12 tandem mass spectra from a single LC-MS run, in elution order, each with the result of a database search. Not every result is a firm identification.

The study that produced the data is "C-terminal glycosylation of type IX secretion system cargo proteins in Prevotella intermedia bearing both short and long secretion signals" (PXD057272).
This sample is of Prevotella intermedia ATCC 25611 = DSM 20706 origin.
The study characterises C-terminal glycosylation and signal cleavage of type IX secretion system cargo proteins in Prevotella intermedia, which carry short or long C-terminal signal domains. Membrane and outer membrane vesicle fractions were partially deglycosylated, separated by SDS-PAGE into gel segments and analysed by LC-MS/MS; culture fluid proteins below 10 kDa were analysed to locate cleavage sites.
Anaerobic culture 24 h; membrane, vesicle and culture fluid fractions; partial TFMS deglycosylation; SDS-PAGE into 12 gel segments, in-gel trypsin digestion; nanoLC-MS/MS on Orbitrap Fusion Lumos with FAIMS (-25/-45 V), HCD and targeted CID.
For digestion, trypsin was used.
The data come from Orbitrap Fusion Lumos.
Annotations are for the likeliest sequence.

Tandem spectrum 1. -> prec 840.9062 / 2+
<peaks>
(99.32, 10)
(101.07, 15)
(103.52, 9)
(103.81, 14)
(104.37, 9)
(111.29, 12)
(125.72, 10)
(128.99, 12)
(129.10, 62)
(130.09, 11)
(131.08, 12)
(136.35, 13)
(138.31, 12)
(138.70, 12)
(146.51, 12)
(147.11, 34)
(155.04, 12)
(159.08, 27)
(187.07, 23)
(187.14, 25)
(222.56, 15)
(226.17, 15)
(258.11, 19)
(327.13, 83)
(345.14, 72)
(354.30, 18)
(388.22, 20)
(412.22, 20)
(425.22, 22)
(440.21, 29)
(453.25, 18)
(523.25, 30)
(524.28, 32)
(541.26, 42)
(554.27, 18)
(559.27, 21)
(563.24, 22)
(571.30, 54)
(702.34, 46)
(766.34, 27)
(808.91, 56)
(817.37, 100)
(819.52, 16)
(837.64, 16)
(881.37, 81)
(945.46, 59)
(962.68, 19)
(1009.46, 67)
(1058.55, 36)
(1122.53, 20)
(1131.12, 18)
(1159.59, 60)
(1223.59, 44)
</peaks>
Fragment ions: 817.37 y_8-CH4SO, 327.13 b_4-H2O, 881.37 y_8, 345.14 b_4, 1009.46 y_9, 129.10 y_1-H2O, 1159.59 y_11-CH4SO, 945.46 y_9-CH4SO, 808.91 precursor-CH4SO++, 702.34 y_7-CH4SO, 1223.59 y_11, 541.26 b_6-H2O, 1058.55 y_10-CH4SO, 147.11 y_1, 440.21 b_5-H2O, 159.08 a_2, 766.34 y_7, 187.07 b_2, 563.24 y_5-H2O, 559.27 b_6, 388.22 y_4-CH4SO, 101.07 imm Q, 130.09 y_1-NH3
Putative peptide: DAGTITIKN(deam)GQEM(ox)GTK (very strong)
Precursor error: -3.4 ppm

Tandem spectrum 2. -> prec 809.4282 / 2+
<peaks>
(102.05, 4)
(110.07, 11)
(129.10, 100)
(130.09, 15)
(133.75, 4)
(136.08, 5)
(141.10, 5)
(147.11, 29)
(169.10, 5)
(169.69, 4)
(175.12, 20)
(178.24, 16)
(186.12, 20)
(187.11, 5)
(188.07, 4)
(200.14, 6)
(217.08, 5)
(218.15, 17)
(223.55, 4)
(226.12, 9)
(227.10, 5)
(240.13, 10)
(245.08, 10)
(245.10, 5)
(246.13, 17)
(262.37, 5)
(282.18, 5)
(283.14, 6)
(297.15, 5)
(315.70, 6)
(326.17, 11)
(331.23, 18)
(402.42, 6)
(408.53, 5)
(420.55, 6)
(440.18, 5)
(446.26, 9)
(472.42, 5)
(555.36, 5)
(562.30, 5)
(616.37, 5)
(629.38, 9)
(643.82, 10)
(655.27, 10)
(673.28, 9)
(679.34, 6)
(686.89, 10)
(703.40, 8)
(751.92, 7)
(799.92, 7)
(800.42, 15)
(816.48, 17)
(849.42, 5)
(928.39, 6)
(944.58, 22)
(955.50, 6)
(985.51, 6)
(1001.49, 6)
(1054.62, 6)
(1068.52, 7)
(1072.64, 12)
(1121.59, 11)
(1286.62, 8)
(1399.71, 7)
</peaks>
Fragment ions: 129.10 y_1-H2O, 147.11 y_1, 944.58 y_9, 186.12 int. GK, 331.23 y_3, 816.48 y_8, 218.15 y_2, 800.42 precursor-NH3++, 130.09 y_1-NH3, 1072.64 y_10, 686.89 y_13++, 655.27 b_6-H2O, 245.08 b_2, 643.82 b_12++, 629.38 y_12++, 673.28 b_6, 446.26 y_4, 703.40 y_7, 1286.62 b_12, 1399.71 b_13, 799.92 precursor-H2O++, 1001.49 b_9, 1054.62 y_10-H2O, 200.14 y_2-H2O, 616.37 y_6, 169.10 int. SV-H2O, 187.11 int. SV, 217.08 a_2, 102.05 imm E
Putative peptide: DEDGKQKLSVADLAK picked at isotope +1 (very strong)

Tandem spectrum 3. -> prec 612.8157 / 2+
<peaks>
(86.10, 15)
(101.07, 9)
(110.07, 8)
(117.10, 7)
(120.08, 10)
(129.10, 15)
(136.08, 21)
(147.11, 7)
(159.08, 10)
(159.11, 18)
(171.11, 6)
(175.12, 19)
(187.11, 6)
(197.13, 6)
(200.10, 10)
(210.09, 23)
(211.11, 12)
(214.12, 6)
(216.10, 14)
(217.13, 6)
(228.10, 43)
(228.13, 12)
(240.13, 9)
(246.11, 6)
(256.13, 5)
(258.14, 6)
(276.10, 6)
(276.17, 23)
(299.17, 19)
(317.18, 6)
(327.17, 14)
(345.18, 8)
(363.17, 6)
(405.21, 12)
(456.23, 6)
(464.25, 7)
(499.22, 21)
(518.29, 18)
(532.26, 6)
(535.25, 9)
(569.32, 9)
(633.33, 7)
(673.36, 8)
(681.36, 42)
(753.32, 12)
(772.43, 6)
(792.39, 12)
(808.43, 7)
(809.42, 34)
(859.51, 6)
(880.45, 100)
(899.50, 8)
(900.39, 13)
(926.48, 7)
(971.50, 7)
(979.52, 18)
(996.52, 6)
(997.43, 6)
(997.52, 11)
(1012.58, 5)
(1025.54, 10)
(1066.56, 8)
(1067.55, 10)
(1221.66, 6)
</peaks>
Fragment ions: 880.45 y_7, 228.10 b_3-H2O, 681.36 y_5, 809.42 y_6, 276.17 y_2, 136.08 imm Y, 299.17 int. VAQ, 175.12 y_1, 159.11 int. SV-CO, 979.52 y_8, 518.29 y_4, 86.10 imm L/I, 327.17 b_4-H2O, 405.21 y_3, 792.39 y_6-NH3, 159.08 b_2, 1067.55 y_9 isotope, 200.10 int. AQ, 101.07 imm Q, 240.13 int. SVA-H2O, 1066.56 y_9, 345.18 b_4, 171.11 int. VA, 246.11 b_3, 317.18 a_4, 363.17 int. AQY, 258.14 int. SVA, 187.11 int. SV
Putative peptide: ASSVAQYLQ(deam)TR (very strong)
Precursor error: +1.8 ppm

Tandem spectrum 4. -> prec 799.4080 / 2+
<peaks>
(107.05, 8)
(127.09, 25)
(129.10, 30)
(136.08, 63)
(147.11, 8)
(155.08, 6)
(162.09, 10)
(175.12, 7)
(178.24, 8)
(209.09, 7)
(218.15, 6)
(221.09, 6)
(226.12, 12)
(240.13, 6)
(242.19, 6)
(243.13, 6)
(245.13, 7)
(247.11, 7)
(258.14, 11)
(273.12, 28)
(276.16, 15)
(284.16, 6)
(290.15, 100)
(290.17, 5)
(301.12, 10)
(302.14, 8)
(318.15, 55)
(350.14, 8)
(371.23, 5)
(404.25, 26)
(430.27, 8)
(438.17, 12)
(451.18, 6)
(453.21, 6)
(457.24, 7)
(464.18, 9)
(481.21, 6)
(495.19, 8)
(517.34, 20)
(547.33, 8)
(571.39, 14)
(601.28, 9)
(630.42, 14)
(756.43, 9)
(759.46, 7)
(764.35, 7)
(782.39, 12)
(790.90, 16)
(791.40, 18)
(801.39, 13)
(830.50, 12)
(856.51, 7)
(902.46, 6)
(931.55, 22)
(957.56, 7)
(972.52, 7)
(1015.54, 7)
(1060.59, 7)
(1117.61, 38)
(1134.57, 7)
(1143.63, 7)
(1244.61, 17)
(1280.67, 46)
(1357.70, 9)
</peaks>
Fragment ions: 290.15 a_2, 136.08 imm Y, 318.15 b_2, 1280.67 y_11, 1117.61 y_10, 129.10 y_1-H2O, 404.25 y_3, 127.09 a_1, 931.55 y_8, 517.34 y_4, 791.40 precursor-NH3++ isotope, 790.90 precursor-NH3++, 276.16 y_2, 630.42 y_5, 830.50 y_7, 258.14 y_2-H2O, 301.12 b_2-NH3, 464.18 b_3-NH3, 350.14 int. YGE, 147.11 y_1, 302.14 int. ETA, 759.46 y_6, 1060.59 y_9, 451.18 int. YGET, 221.09 int. YG, 242.19 int. LK, 453.21 a_3, 155.08 b_1, 481.21 b_3, 243.13 int. EI, 371.23 y_6-H2O++
Putative peptide: (+26)-QYYGETAEILKEK (strong)
Precursor error: -1.3 ppm
Protein: Triosephosphate isomerase (tpiA, A0A2M8TS90)
Protein positions: 554-566

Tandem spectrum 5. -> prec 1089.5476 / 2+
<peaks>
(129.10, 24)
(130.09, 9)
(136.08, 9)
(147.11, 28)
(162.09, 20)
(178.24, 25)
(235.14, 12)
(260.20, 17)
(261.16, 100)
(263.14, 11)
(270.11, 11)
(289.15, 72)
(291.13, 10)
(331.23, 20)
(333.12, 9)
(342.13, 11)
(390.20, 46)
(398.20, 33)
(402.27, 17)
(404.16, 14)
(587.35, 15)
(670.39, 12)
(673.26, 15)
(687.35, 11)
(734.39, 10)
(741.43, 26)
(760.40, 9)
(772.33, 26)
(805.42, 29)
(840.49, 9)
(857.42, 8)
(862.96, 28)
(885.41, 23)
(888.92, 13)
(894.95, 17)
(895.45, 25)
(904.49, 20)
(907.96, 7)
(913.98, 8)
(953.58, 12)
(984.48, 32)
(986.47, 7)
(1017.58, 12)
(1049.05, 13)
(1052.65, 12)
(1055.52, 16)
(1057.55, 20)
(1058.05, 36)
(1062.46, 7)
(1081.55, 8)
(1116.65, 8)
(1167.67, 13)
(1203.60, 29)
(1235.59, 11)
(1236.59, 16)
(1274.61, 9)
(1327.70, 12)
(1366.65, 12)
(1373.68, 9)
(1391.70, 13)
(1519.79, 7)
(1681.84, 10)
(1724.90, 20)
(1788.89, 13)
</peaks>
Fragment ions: 261.16 a_2, 289.15 b_2, 390.20 b_3, 1058.05 precursor-CH4SO++ isotope, 398.20 int. PGDK, 805.42 y_8, 862.96 y_17-CH4SO++, 147.11 y_1, 741.43 y_8-CH4SO, 895.45 y_17++ isotope, 129.10 y_1-H2O, 331.23 y_3, 904.49 y_9, 1724.90 y_17-CH4SO, 1057.55 precursor-CH4SO++, 894.95 y_17++, 260.20 y_2, 402.27 y_4, 587.35 y_6, 673.26 int. PGDKC(cam)D, 404.16 int. DKC(cam), 1167.67 y_12-CH4SO, 888.92 b_16++, 1788.89 y_17, 1391.70 y_13, 670.39 y_7-CH4SO, 1327.70 y_13-CH4SO, 1052.65 y_11-CH4SO, 953.58 y_10-CH4SO, 1017.58 y_10, 270.11 int. PGD, 687.35 b_12++, 734.39 y_7, 1274.61 b_11, 1373.68 b_12, 333.12 int. AM(ox)N, 760.40 y_14++, 130.09 y_1-NH3, 840.49 y_9-CH4SO, 136.08 imm Y, 1116.65 y_11, 1519.79 y_14, 1062.46 b_9
Putative peptide: (+26)-VYTPGDKC(cam)DVLVAM(ox)NAAALK (strong)
Precursor error: -2.5 ppm

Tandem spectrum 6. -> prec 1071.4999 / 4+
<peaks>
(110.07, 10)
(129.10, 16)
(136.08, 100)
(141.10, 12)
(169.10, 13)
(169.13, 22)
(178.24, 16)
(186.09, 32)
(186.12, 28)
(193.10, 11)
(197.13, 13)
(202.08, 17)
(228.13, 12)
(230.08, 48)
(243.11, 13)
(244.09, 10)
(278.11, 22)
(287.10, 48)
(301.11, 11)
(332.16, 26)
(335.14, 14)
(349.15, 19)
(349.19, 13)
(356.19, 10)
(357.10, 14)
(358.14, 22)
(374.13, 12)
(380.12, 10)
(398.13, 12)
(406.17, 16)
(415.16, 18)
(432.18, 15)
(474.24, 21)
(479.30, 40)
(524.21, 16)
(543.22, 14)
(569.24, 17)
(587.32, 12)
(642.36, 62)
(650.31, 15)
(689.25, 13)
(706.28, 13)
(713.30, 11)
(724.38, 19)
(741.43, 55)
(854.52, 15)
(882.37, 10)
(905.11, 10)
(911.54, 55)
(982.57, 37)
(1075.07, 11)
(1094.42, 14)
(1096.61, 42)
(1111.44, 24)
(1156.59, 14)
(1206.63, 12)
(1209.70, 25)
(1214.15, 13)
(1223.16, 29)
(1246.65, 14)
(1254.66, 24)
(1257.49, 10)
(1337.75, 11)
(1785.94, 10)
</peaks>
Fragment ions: 136.08 imm Y, 642.36 y_4, 741.43 y_5, 911.54 y_7, 230.08 b_2, 287.10 b_3, 1096.61 y_9, 479.30 y_3, 982.57 y_8, 186.09 int. GQ, 1209.70 y_10, 1111.44 b_11, 1254.66 y_21++, 169.13 int. PV-CO, 358.14 b_4, 278.11 int. YN, 474.24 int. PVYN, 724.38 int. PVYNIH, 349.15 int. GQY, 415.16 b_5, 202.08 a_2, 129.10 y_1-H2O, 406.17 int. GQYG, 854.52 y_6, 1156.59 y_19++, 543.22 b_6, 1094.42 b_11-NH3, 335.14 int. GYN, 243.11 int. NAG, 349.19 int. YK(cam), 706.28 b_7, 197.13 int. PV, 689.25 b_7-NH3, 228.13 int. NI, 398.13 b_5-NH3, 374.13 int. SNGD, 587.32 int. PVYNI, 301.11 int. GDQ, 1075.07 y_18++, 1337.75 y_11, 356.19 int. QLN, 110.07 imm H, 1257.49 b_12-NH3, 244.09 int. DQ
Putative peptide: NDGAGQYGYNAYSNGDQPVYNIHNSM(ox)VQLNAGIVYK(cam)FK (moderate)

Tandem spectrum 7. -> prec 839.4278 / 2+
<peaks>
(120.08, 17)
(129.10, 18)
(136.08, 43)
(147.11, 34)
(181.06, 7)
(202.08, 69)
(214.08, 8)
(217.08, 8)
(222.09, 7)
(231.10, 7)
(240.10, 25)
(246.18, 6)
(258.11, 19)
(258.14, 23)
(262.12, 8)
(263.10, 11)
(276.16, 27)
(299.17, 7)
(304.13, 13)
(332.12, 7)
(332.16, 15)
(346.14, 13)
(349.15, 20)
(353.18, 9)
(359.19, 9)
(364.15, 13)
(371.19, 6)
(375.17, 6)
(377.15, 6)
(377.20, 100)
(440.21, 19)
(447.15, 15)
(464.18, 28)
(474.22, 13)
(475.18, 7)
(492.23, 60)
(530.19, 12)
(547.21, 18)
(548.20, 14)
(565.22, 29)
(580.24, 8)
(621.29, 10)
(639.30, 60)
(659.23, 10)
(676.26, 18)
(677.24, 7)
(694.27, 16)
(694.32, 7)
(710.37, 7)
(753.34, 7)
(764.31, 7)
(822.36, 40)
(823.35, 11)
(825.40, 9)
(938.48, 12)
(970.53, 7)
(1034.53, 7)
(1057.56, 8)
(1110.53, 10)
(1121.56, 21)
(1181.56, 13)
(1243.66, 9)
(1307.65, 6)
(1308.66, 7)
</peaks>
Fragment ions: 147.11 y_1, 240.10 b_2-H2O, 1121.56 y_11, 258.11 b_2, 440.21 b_4-H2O, 129.10 y_1-H2O, 353.18 b_3-H2O, 1243.66 y_13-CH4SO, 1057.56 y_11-CH4SO, 1308.66 y_13 isotope, 1034.53 y_10, 694.32 y_6, 970.53 y_10-CH4SO, 1307.65 y_13, 371.19 b_3
Putative peptide: (ac)-NTLSVSGGLLM(ox)QTNGK (very weak)

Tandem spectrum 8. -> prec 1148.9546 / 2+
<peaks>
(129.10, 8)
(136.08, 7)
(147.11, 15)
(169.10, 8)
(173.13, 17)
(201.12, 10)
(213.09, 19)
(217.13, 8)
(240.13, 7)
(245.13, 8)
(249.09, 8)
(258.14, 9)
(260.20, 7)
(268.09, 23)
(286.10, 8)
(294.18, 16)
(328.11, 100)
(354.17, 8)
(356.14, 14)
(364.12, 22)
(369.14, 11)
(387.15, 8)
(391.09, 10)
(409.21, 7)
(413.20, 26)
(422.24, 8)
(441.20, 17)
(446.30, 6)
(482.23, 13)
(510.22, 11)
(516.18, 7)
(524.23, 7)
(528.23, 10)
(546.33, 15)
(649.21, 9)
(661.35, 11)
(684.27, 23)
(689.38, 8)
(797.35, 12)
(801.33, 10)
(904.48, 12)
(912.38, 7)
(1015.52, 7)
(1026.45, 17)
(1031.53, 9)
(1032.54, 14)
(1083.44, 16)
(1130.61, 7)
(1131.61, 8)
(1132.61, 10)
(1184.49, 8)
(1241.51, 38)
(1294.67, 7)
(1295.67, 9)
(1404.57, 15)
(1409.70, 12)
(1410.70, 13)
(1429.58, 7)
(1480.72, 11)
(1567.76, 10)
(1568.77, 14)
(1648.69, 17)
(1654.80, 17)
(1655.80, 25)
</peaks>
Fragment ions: 1241.51 y_11, 684.27 y_5, 268.09 b_2-H2O, 364.12 int. TM(ox)D, 1648.69 y_14, 294.18 y_2, 1083.44 y_9, 147.11 y_1, 1404.57 y_12, 797.35 y_6, 369.14 b_3-H2O, 391.09 int. C(cam)DD, 649.21 b_5, 129.10 y_1-H2O, 1184.49 y_10, 387.15 b_3, 286.10 b_2, 136.08 imm Y, 524.23 y_4, 912.38 y_7, 516.18 b_4-H2O, 409.21 y_3
Putative peptide: (ac)-NETM(ox)DPFYGTGNDIC(cam)DDFK (strong)
Precursor error: +0.4 ppm

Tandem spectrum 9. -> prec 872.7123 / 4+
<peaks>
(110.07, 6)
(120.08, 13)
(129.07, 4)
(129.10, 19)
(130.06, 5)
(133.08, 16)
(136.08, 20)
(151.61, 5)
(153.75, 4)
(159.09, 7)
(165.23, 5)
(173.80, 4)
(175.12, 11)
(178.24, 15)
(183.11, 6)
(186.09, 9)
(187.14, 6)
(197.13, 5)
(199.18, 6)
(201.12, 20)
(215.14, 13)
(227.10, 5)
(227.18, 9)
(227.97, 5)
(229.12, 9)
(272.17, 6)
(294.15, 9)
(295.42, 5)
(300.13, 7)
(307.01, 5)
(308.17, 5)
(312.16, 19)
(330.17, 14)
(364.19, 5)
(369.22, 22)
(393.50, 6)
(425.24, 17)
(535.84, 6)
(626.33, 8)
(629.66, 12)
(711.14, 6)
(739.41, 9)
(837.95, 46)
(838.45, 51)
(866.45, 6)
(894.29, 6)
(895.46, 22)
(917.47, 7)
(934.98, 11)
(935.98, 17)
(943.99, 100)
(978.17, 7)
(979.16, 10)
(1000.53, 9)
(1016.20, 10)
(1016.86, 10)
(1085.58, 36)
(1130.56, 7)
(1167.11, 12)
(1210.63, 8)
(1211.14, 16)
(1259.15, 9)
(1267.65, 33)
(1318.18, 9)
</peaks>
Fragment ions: 943.99 y_17++, 838.45 y_15++ isotope, 837.95 y_15++, 1085.58 y_20++, 1267.65 y_23++, 895.46 y_16++, 201.12 a_2, 136.08 imm Y, 312.16 b_3-H2O, 425.24 b_4-H2O, 1211.14 y_22++ isotope, 330.17 b_3, 215.14 int. TL, 120.08 imm F, 1167.11 y_21++, 629.66 y_17+++, 175.12 y_1, 934.98 y_17-H2O++, 1318.18 b_25-H2O++, 229.12 b_2, 227.18 int. LL, 1000.53 y_18++, 186.09 int. GQ, 1259.15 y_23-NH3++, 1210.63 y_22++, 978.17 y_27+++, 300.13 int. GQN, 199.18 int. LL-CO, 187.14 int. TL-CO, 227.10 int. PE, 197.13 int. TL-H2O
Putative peptide: EVTLLGQNVNSYGLLPN(deam)GKRPENGTSFAELLR (moderate) or EVTLLGQNVNSYGLLPNGKRPEN(deam)GTSFAELLR (very weak)
These differ only in where the modification sits.
Protein: tRNA-2-methylthio-N(6)-dimethylallyladenosine synthase (miaB, A0A2D3LI31)
Protein positions: 214-245

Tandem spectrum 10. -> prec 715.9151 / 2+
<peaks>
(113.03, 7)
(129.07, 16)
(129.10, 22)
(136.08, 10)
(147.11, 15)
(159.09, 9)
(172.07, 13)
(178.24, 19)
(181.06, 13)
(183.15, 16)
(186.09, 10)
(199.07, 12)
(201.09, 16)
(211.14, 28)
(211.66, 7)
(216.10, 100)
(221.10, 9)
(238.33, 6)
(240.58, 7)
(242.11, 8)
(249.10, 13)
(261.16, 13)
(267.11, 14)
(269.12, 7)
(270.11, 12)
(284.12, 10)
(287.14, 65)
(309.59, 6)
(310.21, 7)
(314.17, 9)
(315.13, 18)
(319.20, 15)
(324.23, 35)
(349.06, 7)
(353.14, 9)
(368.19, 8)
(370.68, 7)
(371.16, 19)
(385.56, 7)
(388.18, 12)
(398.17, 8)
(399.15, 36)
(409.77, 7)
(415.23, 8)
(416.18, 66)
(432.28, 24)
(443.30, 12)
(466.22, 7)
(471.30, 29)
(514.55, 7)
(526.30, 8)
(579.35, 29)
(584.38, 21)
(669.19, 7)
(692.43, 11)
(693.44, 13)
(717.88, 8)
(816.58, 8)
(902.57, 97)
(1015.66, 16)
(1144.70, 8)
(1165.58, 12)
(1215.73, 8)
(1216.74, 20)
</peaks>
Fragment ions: 216.10 b_2, 902.57 y_8, 416.18 b_4, 287.14 b_3, 399.15 b_4-NH3, 324.23 int. IPI, 471.30 int. PIIF, 579.35 y_5, 211.14 int. IP, 432.28 y_4, 129.10 y_1-H2O, 584.38 int. PIIFL, 315.13 int. NAE, 183.15 int. IP-CO, 201.09 int. AE, 1015.66 y_9, 319.20 y_3, 147.11 y_1, 261.16 int. IF, 388.18 a_4, 270.11 b_3-NH3, 199.07 b_2-NH3, 692.43 y_6, 186.09 int. NA, 314.17 int. AEI, 398.17 b_4-H2O, 1215.73 y_11, 1144.70 y_10, 269.12 b_3-H2O
Putative peptide: TNAEIPIIFLTAK (very strong)
Precursor error: -1.7 ppm
Termini: one end was not made by the enzyme

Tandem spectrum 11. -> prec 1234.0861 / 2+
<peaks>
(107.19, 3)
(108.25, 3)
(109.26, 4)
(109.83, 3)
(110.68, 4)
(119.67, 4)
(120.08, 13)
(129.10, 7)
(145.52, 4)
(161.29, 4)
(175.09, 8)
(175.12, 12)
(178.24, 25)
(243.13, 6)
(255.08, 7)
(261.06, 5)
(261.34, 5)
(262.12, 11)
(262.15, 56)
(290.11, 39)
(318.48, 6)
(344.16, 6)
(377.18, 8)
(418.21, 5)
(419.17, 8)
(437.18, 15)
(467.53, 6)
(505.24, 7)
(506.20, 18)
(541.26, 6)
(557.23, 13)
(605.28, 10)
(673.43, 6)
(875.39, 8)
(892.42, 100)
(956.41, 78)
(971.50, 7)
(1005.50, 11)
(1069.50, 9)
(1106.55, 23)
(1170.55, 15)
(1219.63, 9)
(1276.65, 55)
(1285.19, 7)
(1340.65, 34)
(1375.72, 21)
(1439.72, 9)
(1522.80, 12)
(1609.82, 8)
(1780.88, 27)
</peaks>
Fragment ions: 892.42 y_8-CH4SO, 956.41 y_8, 262.15 y_2, 1276.65 y_12-CH4SO, 1340.65 y_12, 1106.55 y_10-CH4SO, 1375.72 y_13-CH4SO, 1170.55 y_10, 120.08 imm F, 1522.80 y_14-CH4SO, 175.12 y_1, 1005.50 y_9-CH4SO, 1219.63 y_11-CH4SO, 1439.72 y_13, 1069.50 y_9, 377.18 y_3, 1609.82 y_15-CH4SO
Putative peptide: SWFSLGN(deam)SFVGLTIPYM(ox)TADSR picked at isotope +1 (strong)

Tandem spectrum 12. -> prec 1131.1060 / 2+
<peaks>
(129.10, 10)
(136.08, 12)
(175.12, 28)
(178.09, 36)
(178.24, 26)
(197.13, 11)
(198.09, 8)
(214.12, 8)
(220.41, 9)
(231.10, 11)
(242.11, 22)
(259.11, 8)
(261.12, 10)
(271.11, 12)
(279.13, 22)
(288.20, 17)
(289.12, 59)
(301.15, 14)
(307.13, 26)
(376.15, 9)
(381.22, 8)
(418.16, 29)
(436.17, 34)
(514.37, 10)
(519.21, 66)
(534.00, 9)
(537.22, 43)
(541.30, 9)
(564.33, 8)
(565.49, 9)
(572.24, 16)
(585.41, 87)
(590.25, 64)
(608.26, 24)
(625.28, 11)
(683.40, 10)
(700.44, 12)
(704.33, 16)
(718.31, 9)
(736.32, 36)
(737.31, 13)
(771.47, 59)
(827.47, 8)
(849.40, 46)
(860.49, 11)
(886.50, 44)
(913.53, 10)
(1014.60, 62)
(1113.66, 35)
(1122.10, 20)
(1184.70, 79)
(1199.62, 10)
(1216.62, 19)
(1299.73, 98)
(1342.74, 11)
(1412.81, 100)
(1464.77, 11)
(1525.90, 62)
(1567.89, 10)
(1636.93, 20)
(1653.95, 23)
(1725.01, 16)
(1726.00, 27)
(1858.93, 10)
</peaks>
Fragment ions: 1412.81 y_13, 1299.73 y_12, 585.41 y_5, 1184.70 y_11, 519.21 b_4-H2O, 590.25 b_5-H2O, 1525.90 y_14, 1014.60 y_9, 289.12 b_2-H2O, 771.47 y_7, 849.40 b_7, 886.50 y_8, 537.22 b_4, 178.09 a_1, 736.32 b_6, 1113.66 y_10, 436.17 b_3, 418.16 b_3-H2O, 175.12 y_1, 307.13 b_2, 608.26 b_5, 1653.95 y_15, 279.13 a_2, 1636.93 y_15-NH3, 1122.10 precursor-H2O++, 288.20 y_2, 301.15 int. TAQ, 700.44 y_6, 136.08 imm Y, 231.10 int. TE, 913.53 y_17++, 683.40 y_6-NH3, 514.37 y_4, 718.31 b_6-H2O, 827.47 y_15++
Putative peptide: (ac)-YTETAQLLDAVKDADALIIR (strong)
Precursor error: +1.0 ppm